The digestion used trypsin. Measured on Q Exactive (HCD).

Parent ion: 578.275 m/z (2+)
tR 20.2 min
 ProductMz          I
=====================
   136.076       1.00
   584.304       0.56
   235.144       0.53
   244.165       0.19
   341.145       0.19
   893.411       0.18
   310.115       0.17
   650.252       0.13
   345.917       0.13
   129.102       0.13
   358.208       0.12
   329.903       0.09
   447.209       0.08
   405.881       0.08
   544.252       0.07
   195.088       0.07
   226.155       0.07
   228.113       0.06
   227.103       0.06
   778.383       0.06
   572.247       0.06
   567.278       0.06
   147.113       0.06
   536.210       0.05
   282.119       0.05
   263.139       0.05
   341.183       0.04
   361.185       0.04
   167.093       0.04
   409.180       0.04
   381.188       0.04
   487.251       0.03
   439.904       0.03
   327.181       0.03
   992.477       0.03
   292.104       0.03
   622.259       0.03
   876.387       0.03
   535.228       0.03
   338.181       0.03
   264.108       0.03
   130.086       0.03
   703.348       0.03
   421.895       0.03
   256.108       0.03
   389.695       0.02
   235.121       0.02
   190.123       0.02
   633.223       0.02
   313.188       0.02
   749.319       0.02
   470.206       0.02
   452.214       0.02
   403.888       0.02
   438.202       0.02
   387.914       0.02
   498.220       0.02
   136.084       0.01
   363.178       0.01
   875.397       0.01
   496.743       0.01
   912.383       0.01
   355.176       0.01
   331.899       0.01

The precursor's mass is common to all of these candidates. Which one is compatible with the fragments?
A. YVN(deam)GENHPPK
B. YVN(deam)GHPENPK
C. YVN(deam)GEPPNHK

(B)
Ion matches (b and y): 11 for A, 15 for B and 9 for C.

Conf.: high
Peak labels: 129.102: y(1)-H2O, 130.086: y(1)-NH3, 136.076: Y immonium, 147.113: y(1), 167.093: GH-CO internal, 195.088: GH internal, 226.155: y(2)-H2O, 227.103: PE internal, 235.121: HP internal, 235.144: a(2), 244.165: y(2), 263.139: b(2), 310.115: N(deam)GH internal, 341.145: PEN internal, 341.183: y(3)-NH3, 358.208: y(3), 361.185: y(6) 2+, 389.695: y(7) 2+, 409.180: VN(deam)GH internal, 438.202: y(8)-H2O 2+, 447.209: y(8) 2+, 487.251: y(4), 496.743: y(9) 2+, 544.252: a(5), 567.278: y(5)-NH3, 572.247: b(5), 584.304: y(5), 703.348: y(6)-H2O, 778.383: y(7), 875.397: y(8)-H2O, 876.387: y(8)-NH3, 893.411: y(8), 912.383: b(8), 992.477: y(9)